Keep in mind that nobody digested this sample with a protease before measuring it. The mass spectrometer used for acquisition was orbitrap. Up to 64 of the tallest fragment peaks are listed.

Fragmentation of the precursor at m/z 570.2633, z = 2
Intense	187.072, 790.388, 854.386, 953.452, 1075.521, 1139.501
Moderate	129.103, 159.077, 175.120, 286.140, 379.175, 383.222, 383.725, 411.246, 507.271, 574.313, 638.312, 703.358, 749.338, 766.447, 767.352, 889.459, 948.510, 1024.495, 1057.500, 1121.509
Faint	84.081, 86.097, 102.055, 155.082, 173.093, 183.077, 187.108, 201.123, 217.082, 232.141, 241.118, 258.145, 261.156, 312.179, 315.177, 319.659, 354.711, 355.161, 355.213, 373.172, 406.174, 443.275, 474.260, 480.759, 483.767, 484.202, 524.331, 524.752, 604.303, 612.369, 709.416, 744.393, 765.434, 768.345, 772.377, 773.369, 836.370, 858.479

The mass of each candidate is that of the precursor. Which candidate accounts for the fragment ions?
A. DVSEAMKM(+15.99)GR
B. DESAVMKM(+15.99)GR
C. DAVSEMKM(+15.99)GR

The peptide is DAVSEMKM(+15.99)GR (C). Matched b and y ions per candidate: 7 for A, 7 for B and 13 for C.

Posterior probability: 99%
Fragment assignments: 84.081 -> immonium K-NH3; 102.055 -> immonium E; 159.077 -> a2+; 175.120 -> y1+; 187.072 -> b2+; 187.108 -> int VS; 217.082 -> int SE; 232.141 -> y2+; 258.145 -> a3+; 286.140 -> b3+; 315.177 -> y3-CH4SO+; 319.659 -> y5++; 355.161 -> b4-H2O+; 373.172 -> b4+; 379.175 -> y3+; 443.275 -> y4-CH4SO+; 484.202 -> b5-H2O+; 507.271 -> y4+; 574.313 -> y5-CH4SO+; 638.312 -> y5+; 703.358 -> y6-CH4SO+; 749.338 -> y6-H2O+; 767.352 -> y6+; 790.388 -> y7-CH4SO+; 836.370 -> y7-H2O+; 854.386 -> y7+; 889.459 -> y8-CH4SO+; 953.452 -> y8+; 1024.495 -> y9+